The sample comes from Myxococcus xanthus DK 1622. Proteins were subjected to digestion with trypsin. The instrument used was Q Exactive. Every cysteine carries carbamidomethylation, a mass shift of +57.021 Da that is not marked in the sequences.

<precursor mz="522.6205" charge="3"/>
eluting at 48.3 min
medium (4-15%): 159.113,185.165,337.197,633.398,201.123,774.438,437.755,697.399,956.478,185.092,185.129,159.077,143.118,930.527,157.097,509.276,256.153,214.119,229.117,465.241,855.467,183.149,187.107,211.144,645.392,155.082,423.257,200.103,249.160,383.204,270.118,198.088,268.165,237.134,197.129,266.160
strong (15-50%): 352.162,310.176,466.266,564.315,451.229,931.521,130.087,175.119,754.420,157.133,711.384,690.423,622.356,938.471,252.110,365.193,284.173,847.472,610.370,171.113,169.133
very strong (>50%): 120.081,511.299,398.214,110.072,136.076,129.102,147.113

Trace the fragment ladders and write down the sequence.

From precursor m/z 522.6205 and charge 3+, the neutral mass comes to 1564.840 Da.

The y series goes from the C-terminus, and its starting value is water plus a proton (19.018):
y1 147.113: +128.095 = K
y2 284.173: +137.060 = H
y? 398.214: +114.041 = a gap consistent with N, or G + G
y? 511.299: +113.085 = L/I
y? 610.370: +99.071 = V
y? 697.399: +87.029 = S
y? 754.420: +57.021 = G
y? 855.467: +101.047 = T
What remains between the final y ion and the whole peptide (MH+)? 710.38 = a gap of unknown composition

b series, read from the N-terminus, beginning at a proton (1.007):
b? 352.162: +351.155 = a gap of unknown composition
b? 451.229: +99.067 = V
b? 564.315: +113.086 = L/I
b? 711.384: +147.069 = F
b? 956.478: +245.094 = tentatively M + N, order unknown

Combined: [gap 351.155]VLFTGSVL[gap 114.041]HK. These steps give only the mass of each gap. L is written for L/I.

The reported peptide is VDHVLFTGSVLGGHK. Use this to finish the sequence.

VDH weighs 351.154, for the gap of 351.155.
GG weighs 114.043, for the gap of 114.041.
The peptide's calculated mass is 1564.836 Da.

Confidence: very strong, 99%
Explained peaks:
110.072	imm(H)
120.081	imm(F)
129.102	y1-H2O+
130.087	y1-NH3+
143.118	LG-CO internal
147.113	y1+
159.077	TG internal
171.113	LG internal
187.107	a2+
237.134	HV internal
252.110	GGH internal
256.153	y5++
266.160	y2-H2O+
284.173	y2+
352.162	b3+
365.193	LGGH internal
398.214	y4+
451.229	b4+
511.299	y5+
564.315	b5+
610.370	y6+
697.399	y7+
711.384	b6+
754.420	y8+
855.467	y9+
938.471	b9-H2O+
956.478	b9+